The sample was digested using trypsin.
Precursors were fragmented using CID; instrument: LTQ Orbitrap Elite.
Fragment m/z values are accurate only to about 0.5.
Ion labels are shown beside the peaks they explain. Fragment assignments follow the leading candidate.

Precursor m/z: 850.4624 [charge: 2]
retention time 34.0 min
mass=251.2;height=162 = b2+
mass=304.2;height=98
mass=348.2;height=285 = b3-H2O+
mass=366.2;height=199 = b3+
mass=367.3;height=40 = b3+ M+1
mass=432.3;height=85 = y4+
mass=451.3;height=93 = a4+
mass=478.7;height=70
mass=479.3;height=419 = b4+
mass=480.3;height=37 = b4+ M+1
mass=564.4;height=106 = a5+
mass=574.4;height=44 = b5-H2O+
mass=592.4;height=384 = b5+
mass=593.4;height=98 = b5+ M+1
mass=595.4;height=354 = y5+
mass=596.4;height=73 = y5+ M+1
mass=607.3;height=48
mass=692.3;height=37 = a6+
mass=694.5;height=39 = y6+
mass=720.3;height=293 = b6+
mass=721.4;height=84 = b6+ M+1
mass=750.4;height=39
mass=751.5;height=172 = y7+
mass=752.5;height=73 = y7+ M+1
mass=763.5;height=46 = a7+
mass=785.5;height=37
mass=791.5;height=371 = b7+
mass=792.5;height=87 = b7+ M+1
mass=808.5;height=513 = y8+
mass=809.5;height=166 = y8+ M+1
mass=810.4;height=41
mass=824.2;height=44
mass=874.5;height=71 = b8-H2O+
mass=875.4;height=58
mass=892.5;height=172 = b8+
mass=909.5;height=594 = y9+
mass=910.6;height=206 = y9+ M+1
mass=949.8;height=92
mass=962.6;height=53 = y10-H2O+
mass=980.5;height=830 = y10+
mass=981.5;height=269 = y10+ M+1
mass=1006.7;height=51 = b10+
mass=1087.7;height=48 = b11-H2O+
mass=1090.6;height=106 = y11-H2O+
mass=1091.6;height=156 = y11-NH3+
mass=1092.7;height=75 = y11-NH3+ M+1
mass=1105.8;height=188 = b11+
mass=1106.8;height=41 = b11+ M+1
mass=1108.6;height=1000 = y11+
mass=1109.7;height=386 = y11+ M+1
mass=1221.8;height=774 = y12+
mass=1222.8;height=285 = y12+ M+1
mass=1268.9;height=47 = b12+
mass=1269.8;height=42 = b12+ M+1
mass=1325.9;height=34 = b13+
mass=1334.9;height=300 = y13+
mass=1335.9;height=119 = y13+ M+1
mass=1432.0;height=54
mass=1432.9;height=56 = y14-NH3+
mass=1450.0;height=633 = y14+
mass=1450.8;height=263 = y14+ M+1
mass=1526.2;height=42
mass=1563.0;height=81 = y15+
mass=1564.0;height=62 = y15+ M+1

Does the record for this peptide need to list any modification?
No, nothing to report.

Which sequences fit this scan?
HLDIIQATGGVYGSIR
Confidence: 99%
Could also be: none